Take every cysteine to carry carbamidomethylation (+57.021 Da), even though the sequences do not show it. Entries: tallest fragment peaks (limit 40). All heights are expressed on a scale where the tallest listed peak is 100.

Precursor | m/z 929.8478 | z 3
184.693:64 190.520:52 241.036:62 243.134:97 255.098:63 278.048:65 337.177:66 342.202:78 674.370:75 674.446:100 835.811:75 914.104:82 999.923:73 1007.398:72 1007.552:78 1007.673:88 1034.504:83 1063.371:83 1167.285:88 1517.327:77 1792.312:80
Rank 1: LEVLPQLKPFLQLAYQSSEVLSER
Certainty: low
Precursor neutral mass: 2786.522 Da
Matched peaks: b2 243.134 | b3 342.202 | y9 1034.504

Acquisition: Sampled organism(s): Saccharomyces cerevisiae. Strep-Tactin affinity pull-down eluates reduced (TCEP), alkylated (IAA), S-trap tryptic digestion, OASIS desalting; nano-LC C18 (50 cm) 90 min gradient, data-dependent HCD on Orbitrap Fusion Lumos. Recorded for this sample: material: affinity pull-down eluate. Digested with trypsin. Acquisition instrument: Orbitrap Fusion Lumos. Where isotope peaks gave a fragment's charge, it was converted to its singly charged m/z.